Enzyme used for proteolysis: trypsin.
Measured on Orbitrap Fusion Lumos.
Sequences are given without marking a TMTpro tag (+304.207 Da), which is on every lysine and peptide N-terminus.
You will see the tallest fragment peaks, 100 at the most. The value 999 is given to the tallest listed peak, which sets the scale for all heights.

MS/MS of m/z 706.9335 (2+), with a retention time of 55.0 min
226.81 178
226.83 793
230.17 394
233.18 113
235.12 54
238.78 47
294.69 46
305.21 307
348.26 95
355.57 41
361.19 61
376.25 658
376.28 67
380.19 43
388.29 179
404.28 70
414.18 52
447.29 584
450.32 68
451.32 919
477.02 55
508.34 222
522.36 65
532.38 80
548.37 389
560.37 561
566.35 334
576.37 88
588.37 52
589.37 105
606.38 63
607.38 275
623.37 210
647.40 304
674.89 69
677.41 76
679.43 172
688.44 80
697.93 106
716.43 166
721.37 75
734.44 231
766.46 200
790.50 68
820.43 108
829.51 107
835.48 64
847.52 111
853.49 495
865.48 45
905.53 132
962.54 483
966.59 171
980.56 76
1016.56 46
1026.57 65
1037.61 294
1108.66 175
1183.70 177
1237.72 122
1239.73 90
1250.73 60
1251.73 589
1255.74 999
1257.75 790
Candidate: AAISSIDK - 99%
Modifications: only the fixed ones
Chemical formula: C50[13C]14H111N11[15N]4O19
Precursor error: -0.5 ppm
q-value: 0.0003
Precursor neutral mass: 1411.852 Da
Order taken from the database: none
Identified fragments: y1 (451.32), y2 (566.35), y3 (679.43), y4 (766.46), y5 (853.49), y6 (966.59), y7 (1037.61), b1 (376.25), b2 (447.29), b3 (560.37), b4 (647.40), b5 (734.44), b6 (847.52), b7 (962.54), y5-H2O (835.48), b5-H2O (716.43), b6-H2O (829.51), a1 (348.26), a3 (532.38), p-H2O^2 (697.93), cleaved tag (305.21)